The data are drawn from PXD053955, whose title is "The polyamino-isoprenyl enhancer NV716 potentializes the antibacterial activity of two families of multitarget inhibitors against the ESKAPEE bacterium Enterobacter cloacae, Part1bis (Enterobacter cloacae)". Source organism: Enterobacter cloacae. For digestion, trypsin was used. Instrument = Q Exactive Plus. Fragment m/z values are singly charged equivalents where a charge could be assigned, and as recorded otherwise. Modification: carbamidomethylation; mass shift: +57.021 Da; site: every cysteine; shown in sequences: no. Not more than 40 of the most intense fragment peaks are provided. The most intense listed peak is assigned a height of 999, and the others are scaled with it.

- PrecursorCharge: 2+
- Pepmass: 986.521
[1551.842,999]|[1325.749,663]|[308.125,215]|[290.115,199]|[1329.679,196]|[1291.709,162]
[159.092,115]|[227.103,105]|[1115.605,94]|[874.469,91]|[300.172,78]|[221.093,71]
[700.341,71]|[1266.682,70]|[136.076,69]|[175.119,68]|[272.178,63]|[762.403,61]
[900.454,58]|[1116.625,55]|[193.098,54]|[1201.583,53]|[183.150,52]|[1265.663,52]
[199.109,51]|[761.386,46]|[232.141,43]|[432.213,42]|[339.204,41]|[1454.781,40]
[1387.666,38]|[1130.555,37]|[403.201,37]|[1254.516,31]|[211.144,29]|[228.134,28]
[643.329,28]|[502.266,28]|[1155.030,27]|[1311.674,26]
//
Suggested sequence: GYSLPEPIQLLNEETIR - confident
PTMs: none
Calculated monoisotopic mass: 1971.0313 Da
Bond coverage: 8 of 16
Source protein: Bifunctional ligase/repressor BirA (birA, A0A157JV43)
Residues: 57-73
Taxon: Enterobacter cloacae
Neutral mass: 1971.027 Da
Order taken from the database: G1-Y2, P5-E6, P7-I8, Q9-L10, N12-I16
Ions assigned: 1551.842 = y13+, 1325.749 = y11+, 308.125 = b3+, 290.115 = b3-H2O+, 227.103 = internal PE, 1115.605 = y9+, 874.469 = y7+, 221.093 = b2+, 136.076 = Imm-Y, 175.119 = y1+, 193.098 = a2+, 183.150 = internal LP-CO, 199.109 = internal PE-CO, 761.386 = y6+, 339.204 = internal PIQ, 403.201 = b4-H2O+, 211.144 = internal LP, 228.134 = internal LN